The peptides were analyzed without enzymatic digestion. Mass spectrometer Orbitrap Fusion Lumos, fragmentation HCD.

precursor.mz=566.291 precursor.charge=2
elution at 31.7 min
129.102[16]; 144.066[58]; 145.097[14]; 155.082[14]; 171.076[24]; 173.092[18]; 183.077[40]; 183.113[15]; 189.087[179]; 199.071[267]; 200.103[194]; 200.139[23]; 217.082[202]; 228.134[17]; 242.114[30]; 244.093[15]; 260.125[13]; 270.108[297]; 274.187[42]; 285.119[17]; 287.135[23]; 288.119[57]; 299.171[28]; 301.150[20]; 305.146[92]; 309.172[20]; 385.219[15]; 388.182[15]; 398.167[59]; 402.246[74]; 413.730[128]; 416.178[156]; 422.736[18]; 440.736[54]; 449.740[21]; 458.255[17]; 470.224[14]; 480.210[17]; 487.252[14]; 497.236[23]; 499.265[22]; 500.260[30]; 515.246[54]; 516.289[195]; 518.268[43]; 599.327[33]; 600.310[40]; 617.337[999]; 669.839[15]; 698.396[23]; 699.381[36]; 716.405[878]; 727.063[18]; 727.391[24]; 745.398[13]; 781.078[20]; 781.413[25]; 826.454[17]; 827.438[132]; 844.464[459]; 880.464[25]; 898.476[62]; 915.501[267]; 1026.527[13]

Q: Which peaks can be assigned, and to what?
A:
274.19: y2+ +RV
402.25: y3+ +Q
516.29: y4+ +N
617.34: y5+ +T
309.17: y5++
716.41: y6+ +V
844.46: y7+ +Q
422.74: y7++
915.50: y8+ +A
458.26: y8++
217.08: b2+ +DT
288.12: b3+ +A
416.18: b4+ +Q
515.25: b5+ +V
385.22: y3-NH3+
499.27: y4-NH3+
599.33: y5-H2O+
600.31: y5-NH3+
698.40: y6-H2O+
699.38: y6-NH3+
826.45: y7-H2O+
827.44: y7-NH3+
413.73: y7-H2O++
898.48: y8-NH3+
449.74: y8-NH3++
500.26: y9-NH3++
199.07: b2-H2O+
270.11: b3-H2O+
398.17: b4-H2O+
497.24: b5-H2O+
189.09: a2+
260.13: a3+
388.18: a4+
487.25: a5+
145.10: int. TA-CO
155.08: int. TA-H2O
173.09: int. TA
200.10: int. AQ
200.14: int. QV-CO
228.13: int. QV
299.17: int. AQV
301.15: int. TAQ

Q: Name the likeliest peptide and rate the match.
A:
1) DTAQVTNQRV | 99%

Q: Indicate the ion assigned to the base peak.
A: Assignment for m/z 617.337: y5+, i.e. the last 5 residues (TNQRV), charge 1+.

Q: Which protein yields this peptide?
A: Inter-alpha-trypsin inhibitor heavy chain H2 (ITIH2, P19823), residues 795 to 804.